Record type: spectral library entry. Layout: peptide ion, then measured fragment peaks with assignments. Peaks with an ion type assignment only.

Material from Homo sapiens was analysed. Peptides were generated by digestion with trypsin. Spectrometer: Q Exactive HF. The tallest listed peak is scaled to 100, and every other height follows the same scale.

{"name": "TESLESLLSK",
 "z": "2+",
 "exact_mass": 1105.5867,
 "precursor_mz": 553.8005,
 "mz_values": [84.045,84.081,86.097,102.055,129.102,147.113,173.128,201.123,203.103,231.097,234.144,312.154,318.131,330.165,347.226,547.346,676.385,876.502],
 "intensity_values": [13,17,39,12,18,11,10,16,100,57,23,10,12,12,16,21,23,32],
 "annotation": ["E-H2O immonium","K-NH3 immonium","L/I immonium","E immonium","y1-H2O","y1","SL-CO internal","SL internal","a2","b2","y2","ESL-H2O internal","b3","ESL internal","y3","y5","y6","y8"]}
Probability correct: 99%